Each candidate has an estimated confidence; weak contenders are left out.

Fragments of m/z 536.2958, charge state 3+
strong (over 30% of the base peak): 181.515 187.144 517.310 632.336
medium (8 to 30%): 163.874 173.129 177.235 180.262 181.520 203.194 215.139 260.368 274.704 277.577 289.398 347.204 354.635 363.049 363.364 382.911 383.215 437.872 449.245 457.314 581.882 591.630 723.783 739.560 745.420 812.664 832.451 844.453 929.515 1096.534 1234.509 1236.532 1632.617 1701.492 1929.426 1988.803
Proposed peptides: {"TITQFALSLDGLATR": 0.90}
PTMs: none
Monoisotopic mass: 1605.8726 Da
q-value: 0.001
From protein: Glutamine amidotransferase type-2 domain-containing protein (CHLRE_10g441750v5, A0A2K3DAJ0)
Species: Chlamydomonas reinhardtii
Precursor neutral mass: 1605.866 Da
Residues the ladder does not order: T1-I2, T3-L7, G11-L12, A13-R15
Matched peaks: 187.144 -> a(2); 215.139 -> b(2); 347.204 -> y(3); 517.310 -> y(5); 632.336 -> y(6); 745.420 -> y(7); 832.451 -> y(8); 844.453 -> b(8)-H2O

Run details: Origin (species): Chlamydomonas reinhardtii. Sample conditions: strain: CC-4422 (dhc1b-3, mt+); genotype: dhc1b-3 temperature-sensitive dynein-2 heavy chain mutant; material: cilia; treatment: 34 °C for 10 hours, in situ DSSO cross-linking; medium: Tris-acetate-phosphate (TAP); extract: DSSO cross-linked peptides, size exclusion chromatography fraction; fraction: SEC C4. Proteolytic enzyme: trypsin. These spectra were measured on Orbitrap Eclipse.